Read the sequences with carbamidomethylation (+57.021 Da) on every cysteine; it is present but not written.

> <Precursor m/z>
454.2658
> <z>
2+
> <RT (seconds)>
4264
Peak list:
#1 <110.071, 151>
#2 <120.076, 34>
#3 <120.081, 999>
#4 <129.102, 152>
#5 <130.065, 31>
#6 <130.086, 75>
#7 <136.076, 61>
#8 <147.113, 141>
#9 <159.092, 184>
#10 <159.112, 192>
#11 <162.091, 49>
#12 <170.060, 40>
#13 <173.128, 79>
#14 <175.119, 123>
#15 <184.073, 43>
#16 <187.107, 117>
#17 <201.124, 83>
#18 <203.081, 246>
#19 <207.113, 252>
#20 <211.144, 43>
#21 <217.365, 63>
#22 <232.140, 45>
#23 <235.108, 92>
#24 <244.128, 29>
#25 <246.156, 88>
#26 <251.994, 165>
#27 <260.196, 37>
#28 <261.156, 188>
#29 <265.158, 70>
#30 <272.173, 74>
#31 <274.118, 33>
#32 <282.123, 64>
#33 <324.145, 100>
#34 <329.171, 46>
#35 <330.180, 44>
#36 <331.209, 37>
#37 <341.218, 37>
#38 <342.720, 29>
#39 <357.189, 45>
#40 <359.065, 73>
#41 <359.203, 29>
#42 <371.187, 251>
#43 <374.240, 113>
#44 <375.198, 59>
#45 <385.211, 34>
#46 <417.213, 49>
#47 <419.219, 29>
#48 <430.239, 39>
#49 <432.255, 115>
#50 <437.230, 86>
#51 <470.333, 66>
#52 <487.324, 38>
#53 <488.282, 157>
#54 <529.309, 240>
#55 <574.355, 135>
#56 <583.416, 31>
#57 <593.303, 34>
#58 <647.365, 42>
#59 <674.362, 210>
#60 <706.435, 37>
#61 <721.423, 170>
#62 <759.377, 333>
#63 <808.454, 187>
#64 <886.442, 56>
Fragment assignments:
y1+ +K	147.113
y2+ +N	261.156
y3+ +L	374.240
y4+ +L	487.324
y5+ +S	574.355
y6+ +F	721.423
y7+ +S	808.454
b2+ +VS	187.107
y1-H2O+	129.102
y1-NH3+	130.086
y2-NH3+	244.128
a2+	159.112
internal-LLN	341.218
imm. F	120.081
Top candidate: VSFSLLNK, 99%
Chemical formula: C42H70N10O12 | Theoretical neutral mass: 906.5175 Da | Explained intensity: 37% | Protein's organism: Phaffia rhodozyma | Order not fixed by the main ion series: none

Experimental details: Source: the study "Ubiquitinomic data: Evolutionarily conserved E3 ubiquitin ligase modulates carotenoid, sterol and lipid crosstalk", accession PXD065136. Source species: Phaffia rhodozyma. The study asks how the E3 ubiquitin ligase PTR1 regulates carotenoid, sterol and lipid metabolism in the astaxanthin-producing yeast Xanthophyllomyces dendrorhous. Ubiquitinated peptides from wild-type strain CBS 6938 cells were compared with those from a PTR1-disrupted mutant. The sample: strain: CBS 6938; genotype: wild type; material: cells; time: 12 h culture; extract: K-ε-GG ubiquitin remnant peptide enrichment. Proteolysis was carried out with trypsin. Note that the data were acquired on Q Exactive HF-X with HCD fragmentation.